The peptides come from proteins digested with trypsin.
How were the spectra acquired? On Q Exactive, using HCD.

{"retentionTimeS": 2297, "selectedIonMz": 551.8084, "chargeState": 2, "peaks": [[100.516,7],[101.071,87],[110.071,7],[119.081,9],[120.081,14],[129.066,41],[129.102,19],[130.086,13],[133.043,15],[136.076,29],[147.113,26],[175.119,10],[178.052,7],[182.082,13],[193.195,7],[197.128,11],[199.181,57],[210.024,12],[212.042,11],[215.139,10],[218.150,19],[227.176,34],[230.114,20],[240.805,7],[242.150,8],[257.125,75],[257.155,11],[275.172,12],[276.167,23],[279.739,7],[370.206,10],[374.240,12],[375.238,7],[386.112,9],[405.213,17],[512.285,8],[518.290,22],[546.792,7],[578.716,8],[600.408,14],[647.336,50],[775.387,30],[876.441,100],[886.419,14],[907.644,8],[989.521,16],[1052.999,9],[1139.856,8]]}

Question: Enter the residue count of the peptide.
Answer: It contains 9 residues.

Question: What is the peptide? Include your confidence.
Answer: {"LLTQEIETR": "very strong, 99%"}

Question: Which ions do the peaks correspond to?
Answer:
175.119 → y1
276.167 → y2
405.213 → y3
518.290 → y4
647.336 → y5
775.387 → y6
876.441 → y7
989.521 → y8
227.176 → b2
199.181 → a2
101.071 → immonium Q

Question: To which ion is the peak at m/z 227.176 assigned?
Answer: That peak, m/z 227.176, is b2: the first 2 residues (LL), charge 1+.

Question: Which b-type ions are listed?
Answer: b2.

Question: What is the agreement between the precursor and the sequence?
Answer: The error is -0.7 ppm relative to the theoretical m/z of 551.8088.